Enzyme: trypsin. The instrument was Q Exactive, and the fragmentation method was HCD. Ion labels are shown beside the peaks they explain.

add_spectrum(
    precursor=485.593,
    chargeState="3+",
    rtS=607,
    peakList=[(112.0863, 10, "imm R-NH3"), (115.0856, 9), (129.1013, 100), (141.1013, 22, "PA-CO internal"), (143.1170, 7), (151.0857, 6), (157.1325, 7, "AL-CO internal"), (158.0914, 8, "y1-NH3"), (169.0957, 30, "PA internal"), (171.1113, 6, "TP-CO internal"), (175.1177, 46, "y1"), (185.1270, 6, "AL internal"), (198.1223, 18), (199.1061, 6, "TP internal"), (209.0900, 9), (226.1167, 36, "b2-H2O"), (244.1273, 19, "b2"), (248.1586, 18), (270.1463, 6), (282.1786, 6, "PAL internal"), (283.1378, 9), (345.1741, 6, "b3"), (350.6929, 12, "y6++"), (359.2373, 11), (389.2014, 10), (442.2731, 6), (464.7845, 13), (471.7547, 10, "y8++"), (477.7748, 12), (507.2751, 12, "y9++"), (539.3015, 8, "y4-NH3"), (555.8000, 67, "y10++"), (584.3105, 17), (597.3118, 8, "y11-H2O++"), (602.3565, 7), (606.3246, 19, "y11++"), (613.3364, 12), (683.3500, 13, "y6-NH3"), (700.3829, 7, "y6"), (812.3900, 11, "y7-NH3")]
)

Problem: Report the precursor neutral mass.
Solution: Neutral mass = 3 × (m/z − 1.00728) = 1453.757 Da.

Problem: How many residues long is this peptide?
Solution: Number of residues: 13.

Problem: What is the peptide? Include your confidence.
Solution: N[Deamidated]KTPALEGSPQRR
Confidence: fairly high